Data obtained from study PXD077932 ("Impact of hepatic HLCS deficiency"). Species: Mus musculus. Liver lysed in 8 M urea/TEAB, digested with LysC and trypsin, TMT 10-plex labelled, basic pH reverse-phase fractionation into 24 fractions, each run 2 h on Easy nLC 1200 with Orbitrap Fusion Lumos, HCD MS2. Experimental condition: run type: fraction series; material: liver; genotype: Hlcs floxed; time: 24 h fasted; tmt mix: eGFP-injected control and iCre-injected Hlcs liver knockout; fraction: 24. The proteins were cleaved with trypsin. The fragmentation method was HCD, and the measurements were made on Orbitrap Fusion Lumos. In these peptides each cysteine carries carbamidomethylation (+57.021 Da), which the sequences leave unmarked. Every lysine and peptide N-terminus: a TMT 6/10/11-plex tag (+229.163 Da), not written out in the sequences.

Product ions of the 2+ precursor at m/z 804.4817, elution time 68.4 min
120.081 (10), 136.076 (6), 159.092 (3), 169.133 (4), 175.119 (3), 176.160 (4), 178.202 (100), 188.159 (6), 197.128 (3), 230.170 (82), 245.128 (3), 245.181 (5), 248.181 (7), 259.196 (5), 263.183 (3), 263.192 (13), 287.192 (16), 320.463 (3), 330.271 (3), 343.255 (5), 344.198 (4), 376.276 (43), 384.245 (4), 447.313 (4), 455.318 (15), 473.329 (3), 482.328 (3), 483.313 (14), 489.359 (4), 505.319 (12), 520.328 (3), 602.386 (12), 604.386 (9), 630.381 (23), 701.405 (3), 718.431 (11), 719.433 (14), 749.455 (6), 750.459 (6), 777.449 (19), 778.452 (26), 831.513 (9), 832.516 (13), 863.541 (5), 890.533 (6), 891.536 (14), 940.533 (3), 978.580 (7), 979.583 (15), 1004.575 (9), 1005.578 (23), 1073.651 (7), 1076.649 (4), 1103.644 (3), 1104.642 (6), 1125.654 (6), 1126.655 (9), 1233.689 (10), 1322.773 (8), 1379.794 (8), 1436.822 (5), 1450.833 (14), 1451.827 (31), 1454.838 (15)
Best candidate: GPVFFINVEK
Match confidence: 99%
PTMs: only the fixed ones; Calculated monoisotopic mass: 1606.9489 Da; Precursor mass error: -0.0 ppm; Cleavages seen: 9 of 9; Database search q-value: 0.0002; Protein: Platelet-activating factor acetylhydrolase 2, cytoplasmic (Pafah2, Q8VDG7); Location: 273-282; Organism: Mus musculus
Identified fragments: 120.081 [imm. F] | 230.170 [tag ion] | 259.196 [a1+] | 287.192 [b1+] | 344.198 [int(PVF)] | 376.276 [y1+] | 384.245 [b2+] | 455.318 [a3+] | 483.313 [b3+] | 505.319 [y2+] | 602.386 [a4+] | 604.386 [y3+] | 630.381 [b4+] | 701.405 [y4-NH3+] | 718.431 [y4+] | 749.455 [a5+] | 777.449 [b5+] | 831.513 [y5+] | 890.533 [b6+] | 978.580 [y6+] | 1004.575 [b7+] | 1103.644 [b8+] | 1125.654 [y7+]